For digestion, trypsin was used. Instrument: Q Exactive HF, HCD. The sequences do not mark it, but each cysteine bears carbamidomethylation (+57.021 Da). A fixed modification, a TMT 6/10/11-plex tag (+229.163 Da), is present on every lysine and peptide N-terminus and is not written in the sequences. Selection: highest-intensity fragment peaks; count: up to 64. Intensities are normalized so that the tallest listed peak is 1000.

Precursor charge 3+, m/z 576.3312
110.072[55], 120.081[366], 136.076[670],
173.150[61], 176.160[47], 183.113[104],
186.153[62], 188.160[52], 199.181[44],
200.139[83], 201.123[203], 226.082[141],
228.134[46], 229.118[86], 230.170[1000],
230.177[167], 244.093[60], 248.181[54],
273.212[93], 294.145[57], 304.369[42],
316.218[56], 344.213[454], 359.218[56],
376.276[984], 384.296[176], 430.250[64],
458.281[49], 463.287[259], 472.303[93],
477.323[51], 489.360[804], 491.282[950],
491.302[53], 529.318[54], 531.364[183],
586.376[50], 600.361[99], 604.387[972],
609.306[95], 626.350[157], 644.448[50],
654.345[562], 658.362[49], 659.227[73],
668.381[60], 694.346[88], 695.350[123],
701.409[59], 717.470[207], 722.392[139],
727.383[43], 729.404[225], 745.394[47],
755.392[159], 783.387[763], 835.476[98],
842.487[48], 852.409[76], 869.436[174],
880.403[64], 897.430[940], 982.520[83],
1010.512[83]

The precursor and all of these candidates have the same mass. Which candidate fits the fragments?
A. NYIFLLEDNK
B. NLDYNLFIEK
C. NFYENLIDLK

It's C: NFYENLIDLK.

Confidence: 0.99
Explained peaks: 120.081 [immonium F], 136.076 [immonium Y], 200.139 [int(NL-CO)], 201.123 [int(ID-CO)], 226.082 [int(EN-H2O)], 228.134 [int(NL)], 229.118 [int(ID)], 230.170 [tag ion], 244.093 [int(EN)], 316.218 [a1], 344.213 [b1], 376.276 [y1], 463.287 [a2], 489.360 [y2], 491.282 [b2], 586.376 [y3-H2O], 604.387 [y3], 626.350 [a3], 654.345 [b3], 717.470 [y4], 755.392 [a4], 783.387 [b4], 869.436 [a5], 880.403 [b5-NH3], 897.430 [b5], 982.520 [a6], 1010.512 [b6]